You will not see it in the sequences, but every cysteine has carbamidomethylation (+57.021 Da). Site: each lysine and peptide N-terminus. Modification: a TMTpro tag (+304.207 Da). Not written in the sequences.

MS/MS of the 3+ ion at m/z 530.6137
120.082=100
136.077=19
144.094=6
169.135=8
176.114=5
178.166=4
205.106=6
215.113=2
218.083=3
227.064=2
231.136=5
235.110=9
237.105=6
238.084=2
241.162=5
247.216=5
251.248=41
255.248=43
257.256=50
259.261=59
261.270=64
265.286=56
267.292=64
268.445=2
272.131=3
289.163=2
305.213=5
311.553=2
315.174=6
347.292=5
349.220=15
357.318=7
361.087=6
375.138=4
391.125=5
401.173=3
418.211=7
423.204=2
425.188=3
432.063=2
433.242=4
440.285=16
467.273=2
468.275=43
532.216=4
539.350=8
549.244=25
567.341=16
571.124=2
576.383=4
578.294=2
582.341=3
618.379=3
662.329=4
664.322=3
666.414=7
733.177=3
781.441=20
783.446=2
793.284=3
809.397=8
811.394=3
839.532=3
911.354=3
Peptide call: YVVDFLMENR - very strong
Modifications: only the fixed ones
Formula: C66[13C]7H113N15[15N]2O20S
Error: -3.2 ppm
Cleavages seen: 7 of 9
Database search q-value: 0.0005
Neutral mass: 1588.819 Da
Residues whose order the peaks leave open: M7-E8, N9-R10
Fragment assignments: {"120.082": "imm. F", "136.077": "imm. Y", "289.163": "y2", "305.213": "whole tag", "401.173": "y3-NH3", "440.285": "a1", "468.275": "b1", "532.216": "y4-NH3", "539.350": "a2", "549.244": "y4", "567.341": "b2", "662.329": "y5", "666.414": "b3", "781.441": "b4", "809.397": "y6"}

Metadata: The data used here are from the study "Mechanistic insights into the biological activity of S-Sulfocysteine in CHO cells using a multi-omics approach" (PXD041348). The sample was prepared from Cricetulus griseus. The sample: run type: fraction series; strain: CHO-K1 GS; material: cells; extract: tryptic peptides, high pH reversed-phase fraction; fraction: fraction 3. Proteins were cut into peptides with trypsin. The peptides were measured on timsTOF Pro.